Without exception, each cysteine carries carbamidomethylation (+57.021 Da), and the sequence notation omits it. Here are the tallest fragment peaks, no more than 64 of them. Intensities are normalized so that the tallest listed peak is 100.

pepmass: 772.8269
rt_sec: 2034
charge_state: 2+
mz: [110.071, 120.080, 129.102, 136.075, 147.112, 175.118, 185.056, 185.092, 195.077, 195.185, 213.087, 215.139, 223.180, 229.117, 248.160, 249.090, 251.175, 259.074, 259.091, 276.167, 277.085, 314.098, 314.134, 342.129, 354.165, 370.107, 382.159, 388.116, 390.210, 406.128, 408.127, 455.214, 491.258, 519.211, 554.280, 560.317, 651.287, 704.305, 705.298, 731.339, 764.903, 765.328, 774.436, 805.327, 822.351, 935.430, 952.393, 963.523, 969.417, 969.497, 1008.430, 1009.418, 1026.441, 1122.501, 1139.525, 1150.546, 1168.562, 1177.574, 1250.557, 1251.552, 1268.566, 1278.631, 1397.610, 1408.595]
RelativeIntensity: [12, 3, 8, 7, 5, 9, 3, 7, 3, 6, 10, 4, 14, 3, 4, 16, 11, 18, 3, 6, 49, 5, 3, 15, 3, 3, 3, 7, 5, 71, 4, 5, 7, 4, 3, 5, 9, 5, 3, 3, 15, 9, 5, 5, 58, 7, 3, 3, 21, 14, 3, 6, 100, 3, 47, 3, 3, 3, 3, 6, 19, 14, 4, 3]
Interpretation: M[+15.9949]EELGFGNCTNTR, high, 99%
Mods: oxidation on M1
Theoretical neutral mass: 1543.6395 Da
Precursor mass error: -0.2 ppm
Intensity explained: 72%
Cleavages seen: 12 of 12
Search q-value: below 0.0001
Order not shown by the fragments: none
Peak labels:
175.118  y(1)
276.167  y(2)
390.210  y(3)
491.258  y(4)
651.287  y(5)
765.328  y(6)
822.351  y(7)
969.417  y(8)
1026.441  y(9)
1139.525  y(10)
1268.566  y(11)
1397.610  y(12)
277.085  b(2)
406.128  b(3)
519.211  b(4)
805.327  y(7)-17
952.393  y(8)-17
1008.430  y(9)-18
1009.418  y(9)-17
1122.501  y(10)-17
1250.557  y(11)-18
213.087  b(2)-64
259.074  b(2)-18
342.129  b(3)-64
388.116  b(3)-18
455.214  b(4)-64
249.090  a(2)
259.091  int EE
120.080  imm. F

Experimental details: Derived from Prevotella intermedia ATCC 25611 = DSM 20706. Sample details: strain: ATCC 25611. enzyme=trypsin. For these measurements the instrument was Orbitrap Fusion Lumos.